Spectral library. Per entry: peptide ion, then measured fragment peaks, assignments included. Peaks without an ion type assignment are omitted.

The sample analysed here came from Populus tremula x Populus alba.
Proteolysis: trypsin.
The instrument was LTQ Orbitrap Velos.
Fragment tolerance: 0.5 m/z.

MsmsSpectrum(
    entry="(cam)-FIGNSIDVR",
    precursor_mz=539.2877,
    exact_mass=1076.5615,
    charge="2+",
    peak_mz=[177.06, 274.17, 290.17, 318.18, 375.21, 389.25, 530.29, 589.34, 671.50, 703.47, 704.51, 743.44, 760.48, 761.47, 804.49, 805.51, 873.62, 874.61, 903.61],
    intensity=[97, 132, 575, 168, 59, 48, 52, 61, 22, 84, 26, 52, 999, 323, 118, 40, 30, 20, 20],
    label=["a1+", "y2+", "a2+", "b2+", "b3+", "y3+", "precursor-H2O++", "y5+", "b6-H2O+", "y6+", "y6+ isotope", "y7-NH3+", "y7+", "y7+ isotope", "b7+", "b7+ isotope", "y8+", "y8+ isotope", "b8+"]
)
Estimated probability: 0.85

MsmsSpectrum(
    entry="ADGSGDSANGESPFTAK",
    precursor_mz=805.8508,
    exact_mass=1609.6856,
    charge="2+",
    peak_mz=[485.17, 563.36, 564.36, 590.30, 643.24, 650.38, 651.45, 684.40, 712.80, 775.48, 779.49, 797.07, 836.50, 837.50, 943.43, 944.29, 950.52, 951.53, 961.46, 1021.47, 1022.52, 1031.47, 1048.40, 1049.43, 1108.49, 1109.52, 1280.67, 1376.67],
    intensity=[121, 841, 165, 165, 157, 999, 148, 124, 493, 226, 221, 329, 719, 171, 121, 279, 661, 448, 258, 362, 164, 224, 401, 137, 439, 128, 164, 130],
    label=["b6-H2O+", "y5+", "y5+ isotope", "b7+", "b8-H2O+", "y6+", "y6+ isotope", "y14++", "y15++", "b9+", "y7+", "precursor-H2O++", "y8+", "y8+ isotope", "b11-H2O+", "b11-NH3+", "y9+", "y9+ isotope", "b11+", "y10+", "y10+ isotope", "b12-NH3+", "b12+", "b12+ isotope", "y11+", "y11+ isotope", "y13+", "b15-NH3+"]
)
Estimated probability: 0.99